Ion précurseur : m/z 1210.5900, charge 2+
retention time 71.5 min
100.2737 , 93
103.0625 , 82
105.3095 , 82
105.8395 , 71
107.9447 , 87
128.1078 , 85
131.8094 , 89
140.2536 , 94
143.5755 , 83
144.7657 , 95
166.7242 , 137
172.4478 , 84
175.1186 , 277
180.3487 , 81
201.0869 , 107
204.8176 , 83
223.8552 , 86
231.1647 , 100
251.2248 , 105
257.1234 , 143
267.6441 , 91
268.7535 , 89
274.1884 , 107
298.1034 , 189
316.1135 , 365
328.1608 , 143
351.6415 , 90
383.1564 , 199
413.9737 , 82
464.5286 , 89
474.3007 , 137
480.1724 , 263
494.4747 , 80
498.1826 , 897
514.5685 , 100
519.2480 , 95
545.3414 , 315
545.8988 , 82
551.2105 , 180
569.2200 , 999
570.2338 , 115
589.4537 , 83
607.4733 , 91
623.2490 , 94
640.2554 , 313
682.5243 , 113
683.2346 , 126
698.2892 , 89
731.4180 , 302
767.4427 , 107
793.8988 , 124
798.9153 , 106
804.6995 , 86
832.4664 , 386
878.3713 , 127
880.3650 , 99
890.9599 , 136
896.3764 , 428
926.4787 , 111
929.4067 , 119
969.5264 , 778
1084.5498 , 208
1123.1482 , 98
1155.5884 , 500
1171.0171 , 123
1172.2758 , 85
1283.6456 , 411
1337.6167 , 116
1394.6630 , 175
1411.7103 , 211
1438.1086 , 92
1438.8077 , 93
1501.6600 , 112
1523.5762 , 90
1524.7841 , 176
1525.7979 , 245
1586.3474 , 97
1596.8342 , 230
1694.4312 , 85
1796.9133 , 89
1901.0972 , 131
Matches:
1. [Gln->pyro-Glu]-QAAEDAAGQALQQADHTWATVVR (very strong, 99%)
Mods: cyclisation to pyroglutamate on the N-terminus | Calculated mass: 2419.1516 Da | Protein match: Laminin subunit alpha-5 (LAMA5, O15230) | Taxon: Homo sapiens | Precursor neutral mass: 2419.165 Da | Stretches of unproven order: Q1-E4, G8-A10, T20-V21
Annotation: b6 at 569.2200, b5 at 498.1826, y8 at 969.5264, y10 at 1155.5884, b10 at 896.3764, y11 at 1283.6456, y7 at 832.4664, internal AED at 316.1135, y5 at 545.3414, b7 at 640.2554, y6 at 731.4180, y1 at 175.1186, b5-H2O at 480.1724, y13 isotope at 1525.7979, y12 at 1411.7103, y9 at 1084.5498, b4 at 383.1564, internal AED-H2O at 298.1034, b6-H2O at 551.2105, y13 at 1524.7841, y12-NH3 at 1394.6630, internal QQ at 257.1234, internal QQA at 328.1608, y4 at 474.3007, y16++ at 890.9599, b10-H2O at 878.3713, b18-H2O++ at 929.4067, y17++ at 926.4787, internal AE at 201.0869, y2 at 274.1884

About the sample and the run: Species sampled: Homo sapiens. Sample conditions: clinical group: histologically normal; time: adult; material: lung; extract: basic reversed-phase peptide fractionation; method: basic reversed-phase fractionation, LTQ Orbitrap Velos; fraction: 10. Fragmentation by HCD.